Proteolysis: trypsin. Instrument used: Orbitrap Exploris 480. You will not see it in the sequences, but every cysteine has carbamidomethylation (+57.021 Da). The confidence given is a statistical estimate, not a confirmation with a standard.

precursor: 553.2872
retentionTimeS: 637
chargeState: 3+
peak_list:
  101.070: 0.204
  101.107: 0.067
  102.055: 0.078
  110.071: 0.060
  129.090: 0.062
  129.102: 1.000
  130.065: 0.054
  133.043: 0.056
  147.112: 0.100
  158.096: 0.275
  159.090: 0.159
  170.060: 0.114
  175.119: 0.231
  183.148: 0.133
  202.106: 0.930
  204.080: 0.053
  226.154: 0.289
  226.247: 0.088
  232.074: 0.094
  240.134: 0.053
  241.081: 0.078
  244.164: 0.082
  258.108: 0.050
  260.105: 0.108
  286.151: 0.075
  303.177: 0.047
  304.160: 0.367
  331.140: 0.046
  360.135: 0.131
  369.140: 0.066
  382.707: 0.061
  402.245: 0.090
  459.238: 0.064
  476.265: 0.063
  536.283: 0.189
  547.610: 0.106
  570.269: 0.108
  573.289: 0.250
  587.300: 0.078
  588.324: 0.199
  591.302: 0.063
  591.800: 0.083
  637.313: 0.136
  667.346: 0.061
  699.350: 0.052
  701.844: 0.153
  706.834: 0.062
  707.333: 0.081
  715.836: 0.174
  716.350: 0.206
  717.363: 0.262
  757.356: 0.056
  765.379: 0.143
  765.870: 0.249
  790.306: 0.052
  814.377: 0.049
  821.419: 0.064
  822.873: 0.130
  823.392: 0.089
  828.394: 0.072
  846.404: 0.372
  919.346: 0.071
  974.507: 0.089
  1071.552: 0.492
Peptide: KVCAQPKEEWVQR
How sure: very high
Lower-ranked matches: none in contention
Precursor mass error: -0.5 ppm; Share of listed intensity explained: 40%; Bond coverage: 11 of 12
Annotated peaks: 1071.552 [y8]; 846.404 [y6]; 717.363 [y5]; 175.119 [y1]; 101.070 [Q immonium]; 588.324 [y4]; 536.283 [y8^2+]; 715.836 [y11^2+]; 159.090 [W immonium]; 765.379 [y12^2+]; 360.135 [int(CAQ)]; 570.269 [b5-NH3]; 547.610 [parent-NH3^3+]; 402.245 [y3]; 974.507 [y7]; 591.800 [y9-NH3^2+]; 707.333 [y11-NH3^2+]; 587.300 [b5]; 102.055 [E immonium]; 286.151 [y2-NH3]; 828.394 [y6-H2O]; 101.107 [a1]; 459.238 [b4]; 591.302 [y9-H2O^2+]; 706.834 [y11-H2O^2+]; 133.043 [C(cam) immonium]; 699.350 [y5-H2O]; 303.177 [y2]; 331.140 [int(VCA)]